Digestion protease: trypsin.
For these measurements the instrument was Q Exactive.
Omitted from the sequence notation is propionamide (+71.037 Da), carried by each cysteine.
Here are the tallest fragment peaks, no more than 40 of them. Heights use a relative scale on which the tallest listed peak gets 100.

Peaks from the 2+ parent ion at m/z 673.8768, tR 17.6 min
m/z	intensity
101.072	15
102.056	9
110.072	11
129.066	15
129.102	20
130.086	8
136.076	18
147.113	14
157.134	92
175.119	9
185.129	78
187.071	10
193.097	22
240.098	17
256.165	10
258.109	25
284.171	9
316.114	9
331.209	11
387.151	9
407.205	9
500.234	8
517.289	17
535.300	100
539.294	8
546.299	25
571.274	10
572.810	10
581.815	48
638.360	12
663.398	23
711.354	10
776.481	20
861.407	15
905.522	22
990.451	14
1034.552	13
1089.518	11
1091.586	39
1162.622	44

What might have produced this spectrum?
ALAGEELKPGPHK
Confidence: confident, 99%
Could also be: none close

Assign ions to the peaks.
y5 535.300
a2 157.134
b2 185.129
y11^2 581.815
y11 1162.622
y10 1091.586
internal AGE 258.109
y10^2 546.299
y6 663.398
y8 905.522
y7 776.481
y1-18 129.102
internal AGE-18 240.098
internal AG 129.066
internal AG-28 101.072
y1 147.113
y9 1034.552
y12^2 638.360
Imm-H 110.072
b3 256.165
b6 571.274
y11-18^2 572.810
internal GE 187.071
internal GEE 316.114
internal AGEE 387.151
Imm-E 102.056
y2 284.171
y1-17 130.086